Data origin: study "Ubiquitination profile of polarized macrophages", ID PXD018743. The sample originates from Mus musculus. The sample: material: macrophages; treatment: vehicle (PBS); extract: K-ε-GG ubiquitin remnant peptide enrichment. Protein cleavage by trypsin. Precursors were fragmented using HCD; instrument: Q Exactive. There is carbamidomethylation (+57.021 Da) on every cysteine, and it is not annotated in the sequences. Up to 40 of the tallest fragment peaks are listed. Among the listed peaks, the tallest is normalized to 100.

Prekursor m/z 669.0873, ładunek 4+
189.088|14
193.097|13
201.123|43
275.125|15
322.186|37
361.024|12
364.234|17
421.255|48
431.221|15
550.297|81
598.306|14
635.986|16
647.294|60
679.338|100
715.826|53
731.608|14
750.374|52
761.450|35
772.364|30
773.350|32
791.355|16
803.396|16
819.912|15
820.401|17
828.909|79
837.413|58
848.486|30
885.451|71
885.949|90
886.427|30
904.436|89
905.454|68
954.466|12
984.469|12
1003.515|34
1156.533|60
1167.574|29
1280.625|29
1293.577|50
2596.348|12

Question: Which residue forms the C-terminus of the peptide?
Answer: The residue is arginine (R).

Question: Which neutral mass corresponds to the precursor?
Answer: 2672.320 Da, found by subtracting 1.00728 from the m/z and multiplying the difference by 4.

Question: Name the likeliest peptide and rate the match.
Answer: STK(+114.04)SGDTLLLLHHGDFSAEEVFR (0.99)

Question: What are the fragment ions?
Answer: 189.088 = b2 | 275.125 = int. HH | 322.186 = y2 | 364.234 = int. LLH | 421.255 = y3 | 431.221 = b3 | 550.297 = y4 | 647.294 = y11 2+ | 679.338 = y5 | 715.826 = y12 2+ | 750.374 = y6 | 772.364 = y13 2+ | 773.350 = b7-H2O | 791.355 = b7 | 819.912 = y14-H2O 2+ | 820.401 = y14-NH3 2+ | 828.909 = y14 2+ | 837.413 = y7 | 885.451 = y15 2+ | 885.949 = y15 2+ isotope | 886.427 = b8-H2O | 904.436 = b8 | 984.469 = y8 | 1156.533 = y10 | 1167.574 = b21-H2O 2+ | 1293.577 = y11

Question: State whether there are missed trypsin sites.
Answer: Count: 0.

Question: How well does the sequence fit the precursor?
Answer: By calculation the m/z is 669.0871, which means an error of +0.2 ppm.

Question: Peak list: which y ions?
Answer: y2, y3, y4, y5, y6, y7, y8, y10, y11, y12, y13, y14 and y15.

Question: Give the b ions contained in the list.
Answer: b2, b3, b7 and b8.